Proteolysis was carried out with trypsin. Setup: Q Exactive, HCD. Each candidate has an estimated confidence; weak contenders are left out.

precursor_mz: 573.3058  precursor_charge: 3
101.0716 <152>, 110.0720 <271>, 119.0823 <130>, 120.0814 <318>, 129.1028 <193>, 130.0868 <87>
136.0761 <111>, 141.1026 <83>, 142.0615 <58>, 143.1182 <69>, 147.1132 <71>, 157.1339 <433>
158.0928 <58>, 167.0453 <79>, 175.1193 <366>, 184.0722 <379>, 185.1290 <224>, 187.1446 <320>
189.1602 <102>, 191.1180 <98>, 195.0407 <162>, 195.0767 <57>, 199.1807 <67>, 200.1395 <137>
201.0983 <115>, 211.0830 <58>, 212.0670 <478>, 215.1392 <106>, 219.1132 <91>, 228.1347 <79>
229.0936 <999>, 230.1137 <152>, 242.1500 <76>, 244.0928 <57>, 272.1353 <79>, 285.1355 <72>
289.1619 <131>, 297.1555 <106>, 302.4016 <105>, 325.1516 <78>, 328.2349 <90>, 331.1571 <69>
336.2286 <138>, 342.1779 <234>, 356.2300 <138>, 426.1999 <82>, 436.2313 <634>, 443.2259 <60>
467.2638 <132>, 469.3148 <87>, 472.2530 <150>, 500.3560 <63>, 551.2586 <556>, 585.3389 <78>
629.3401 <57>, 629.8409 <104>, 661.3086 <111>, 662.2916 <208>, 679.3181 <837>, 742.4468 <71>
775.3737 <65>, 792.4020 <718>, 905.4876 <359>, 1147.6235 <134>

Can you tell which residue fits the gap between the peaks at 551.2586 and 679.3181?
The observed gap, 128.0595, agrees with the residue mass of glutamine (Q), 128.0586.

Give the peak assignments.
- 101.0716: imm(Q)
- 120.0814: imm(F)
- 158.0928: y1-17
- 175.1193: y1
- 187.1446: IT-28 internal
- 200.1395: NI-28 internal
- 201.0983: a2
- 211.0830: b2-18
- 212.0670: b2-17
- 215.1392: IT internal
- 228.1347: NI internal
- 229.0936: b2
- 230.1137: TQ internal
- 242.1500: LQ internal
- 244.0928: QD internal
- 272.1353: y2-17
- 289.1619: y2
- 325.1516: b3-17
- 328.2349: K[GG]L-28 internal
- 331.1571: y5-18^2
- 342.1779: b3
- 356.2300: K[GG]L internal
- 426.1999: b4-17
- 436.2313: y3
- 443.2259: b4
- 469.3148: K[GG]LL internal
- 472.2530: TQK[GG] internal
- 551.2586: y4
- 585.3389: ITQK[GG] internal
- 629.3401: y9-18^2
- 661.3086: y5-18
- 662.2916: y5-17
- 679.3181: y5
- 775.3737: y6-17
- 792.4020: y6
- 905.4876: y7
- 1147.6235: y8

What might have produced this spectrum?
NNITQK[GG]LLQDFNR
Confidence: 0.99